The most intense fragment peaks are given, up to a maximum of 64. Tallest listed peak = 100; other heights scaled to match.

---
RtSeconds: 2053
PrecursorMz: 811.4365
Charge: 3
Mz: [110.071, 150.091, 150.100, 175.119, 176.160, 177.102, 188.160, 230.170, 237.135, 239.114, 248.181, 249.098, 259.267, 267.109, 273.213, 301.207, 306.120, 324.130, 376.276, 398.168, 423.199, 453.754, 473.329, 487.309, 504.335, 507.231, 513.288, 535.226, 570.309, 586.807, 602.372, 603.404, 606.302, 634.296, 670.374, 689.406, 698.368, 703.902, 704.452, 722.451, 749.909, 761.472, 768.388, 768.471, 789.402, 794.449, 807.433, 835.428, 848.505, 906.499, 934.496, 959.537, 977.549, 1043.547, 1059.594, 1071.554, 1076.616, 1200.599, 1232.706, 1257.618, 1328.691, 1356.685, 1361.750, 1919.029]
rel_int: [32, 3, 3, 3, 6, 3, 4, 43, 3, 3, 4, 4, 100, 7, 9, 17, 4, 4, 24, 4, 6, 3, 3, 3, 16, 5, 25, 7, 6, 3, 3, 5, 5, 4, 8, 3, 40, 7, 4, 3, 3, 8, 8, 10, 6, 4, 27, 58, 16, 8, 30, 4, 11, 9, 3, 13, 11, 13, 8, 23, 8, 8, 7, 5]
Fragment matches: y1 = 376.276, y2 = 504.335, y3 = 603.404, y4 = 704.452, y5 = 761.472, y6 = 848.505, y7 = 977.549, y8 = 1076.616, y10 = 1232.706, y11 = 1361.750, y12++ = 749.909, b1 = 301.207, b3 = 513.288, b4 = 570.309, b5 = 698.368, b6 = 835.428, b7 = 934.496, b8 = 1071.554, b9 = 1200.599, b10 = 1257.618, b11 = 1356.685, y2-NH3 = 487.309, y7-H2O = 959.537, y8-NH3 = 1059.594, a1 = 273.213, a5 = 670.374, a6 = 807.433, a7 = 906.499, a11 = 1328.691, internal-HV = 237.135, internal-HE-CO = 239.114, internal-HE-H2O = 249.098, internal-HE = 267.109, internal-HEG-H2O = 306.120, internal-HEG = 324.130, internal-PN[+0.9840]GQ = 398.168, internal-VHEG = 423.199, internal-PN[+0.9840]GQH = 535.226, internal-PN[+0.9840]GQHV = 634.296, immonium H = 110.071, intact tag = 230.170
Suggested sequence: [+229.1629]-APN[+0.9840]GQHVHEGVVESGTVQK[+229.1629]
Est. probability: 98%
Could also be: none in contention
PTMs: a TMT 6/10/11-plex tag on the N-terminus, deamidation on N3 and a TMT 6/10/11-plex tag on K19; Calculated mass: 2431.2861 Da; Cleavages seen: 17 of 18; Taxon: Bacillus subtilis; Residues whose order the peaks leave open: P2-N3

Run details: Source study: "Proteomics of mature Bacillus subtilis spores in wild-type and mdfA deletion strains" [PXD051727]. Sample species: Bacillus subtilis PY79. Recorded for this sample: strain: PY79; material: mature spores; extract: high pH reversed-phase peptide fraction; fraction: 2. The sample was digested using trypsin. For these measurements the instrument was Orbitrap Fusion.